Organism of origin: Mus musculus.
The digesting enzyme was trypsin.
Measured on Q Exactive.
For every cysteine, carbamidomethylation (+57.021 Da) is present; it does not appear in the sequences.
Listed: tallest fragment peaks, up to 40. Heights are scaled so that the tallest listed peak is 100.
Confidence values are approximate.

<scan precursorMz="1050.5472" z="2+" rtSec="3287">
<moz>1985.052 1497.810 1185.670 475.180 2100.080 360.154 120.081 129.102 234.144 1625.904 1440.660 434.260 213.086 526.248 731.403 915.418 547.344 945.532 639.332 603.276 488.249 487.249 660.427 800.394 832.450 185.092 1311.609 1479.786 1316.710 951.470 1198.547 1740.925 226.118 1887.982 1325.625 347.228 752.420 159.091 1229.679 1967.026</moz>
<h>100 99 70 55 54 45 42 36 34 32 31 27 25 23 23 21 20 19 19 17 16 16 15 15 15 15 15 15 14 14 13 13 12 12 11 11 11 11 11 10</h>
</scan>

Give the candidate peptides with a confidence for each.
DPFDKPSQPGELEILSISK - secure

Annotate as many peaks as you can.
y18 = 1985.052, y14 = 1497.810, y11 = 1185.670, b4 = 475.180, prec = 2100.080, b3 = 360.154, imm F = 120.081, y1-H2O = 129.102, y2 = 234.144, y15 = 1625.904, b13 = 1440.660, y4 = 434.260, b2 = 213.086, b10-H2O 2+ = 526.248, b8 = 915.418, y5 = 547.344, int PGELEI = 639.332, b5 = 603.276, int PFDK = 488.249, y6 = 660.427, a2 = 185.092, b12 = 1311.609, y16 = 1740.925, int QP = 226.118, y3 = 347.228, y18-H2O = 1967.026

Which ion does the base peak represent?
m/z: 1985.052 | Ion: y18 | Description: the last 18 residues (PFDKPSQPGELEILSISK), charge 1+

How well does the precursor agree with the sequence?
From the calculated m/z, 1050.5466, an error of +0.6 ppm follows.

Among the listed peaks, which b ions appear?
b2, b3, b4, b5, b8, b12 and b13.